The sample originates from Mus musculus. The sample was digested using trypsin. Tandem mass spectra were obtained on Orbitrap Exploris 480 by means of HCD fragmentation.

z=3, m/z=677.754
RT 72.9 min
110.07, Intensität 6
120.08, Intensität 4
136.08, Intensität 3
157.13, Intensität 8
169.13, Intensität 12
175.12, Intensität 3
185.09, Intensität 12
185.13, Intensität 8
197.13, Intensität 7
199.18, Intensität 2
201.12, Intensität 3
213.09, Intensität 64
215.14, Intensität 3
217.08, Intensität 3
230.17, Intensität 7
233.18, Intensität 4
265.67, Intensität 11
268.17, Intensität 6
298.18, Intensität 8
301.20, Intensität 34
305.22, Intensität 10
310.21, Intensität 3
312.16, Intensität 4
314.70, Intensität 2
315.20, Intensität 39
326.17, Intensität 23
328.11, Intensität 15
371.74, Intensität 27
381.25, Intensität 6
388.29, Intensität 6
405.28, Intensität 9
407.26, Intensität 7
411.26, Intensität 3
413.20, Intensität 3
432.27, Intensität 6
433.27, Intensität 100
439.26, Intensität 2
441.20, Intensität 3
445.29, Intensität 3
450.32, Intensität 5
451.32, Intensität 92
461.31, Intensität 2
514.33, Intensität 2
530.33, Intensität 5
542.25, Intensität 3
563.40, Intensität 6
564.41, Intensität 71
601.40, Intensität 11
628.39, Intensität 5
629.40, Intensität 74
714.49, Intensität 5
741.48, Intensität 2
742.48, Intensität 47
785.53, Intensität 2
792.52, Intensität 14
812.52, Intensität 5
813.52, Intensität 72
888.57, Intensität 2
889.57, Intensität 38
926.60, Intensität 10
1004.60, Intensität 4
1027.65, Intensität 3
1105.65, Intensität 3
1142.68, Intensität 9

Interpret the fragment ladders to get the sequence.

Neutral mass 2030.240 Da (precursor m/z 677.754, 3+).

y-ion series, C-terminus onward, starting at 19.018 (water plus a proton):
y1 451.32: +432.30 = K(+304.21)
y2 564.41: +113.09 = L/I
y4 792.52: +228.11 = perhaps D + L/I, or E + V, or M + P (order unknown)
y5 889.57: +97.05 = P
y6 1004.60: +115.03 = D
y7 1105.65: +101.05 = T
From the end of the y ladder to the whole peptide (MH+): 925.60 = a gap, not read here

Reading from the N-terminal end, the b series starts at a proton (1.007):
b1 433.27: +432.26 = Q with the terminal +304.21
b2 530.33: +97.06 = P
b3 629.40: +99.07 = V
b4 742.48: +113.08 = L/I
b5 813.52: +71.04 = A
b6 926.60: +113.08 = L/I
b7 1027.65: +101.05 = T
b8 1142.68: +115.03 = D

So far the sequence reads [TMTpro]-QPVLALTDP[228.11 Da]LK[TMTpro], with masses in place of the unread parts. Leu and Ile weigh the same, so both are written L.

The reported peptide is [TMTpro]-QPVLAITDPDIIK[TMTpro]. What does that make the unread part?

DI accounts for the 228.11 gap (calc. 228.111).
Its calculated mass is 2030.227 Da, and the precursor gives 2030.240.

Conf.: 0.99
Fragment matches: 451.32 (y1); 564.41 (y2); 792.52 (y4); 889.57 (y5); 445.29 (y5^2+); 1004.60 (y6); 1105.65 (y7); 433.27 (b1); 530.33 (b2); 629.40 (b3); 742.48 (b4); 813.52 (b5); 926.60 (b6); 1027.65 (b7); 1142.68 (b8); 405.28 (a1); 601.40 (a3); 714.49 (a4); 785.53 (a5); 157.13 (int(LA-CO)); 169.13 (int(PV-CO)); 185.09 (int(DP-CO)); 185.13 (int(LA)); 197.13 (int(PV)); 213.09 (int(DP)); 215.14 (int(IT)); 217.08 (int(TD)); 310.21 (int(PVL)); 326.17 (int(PDI)); 328.11 (int(DPD)); 381.25 (int(PVLA)); 439.26 (int(PDII)); 441.20 (int(DPDI)); 305.22 (intact tag)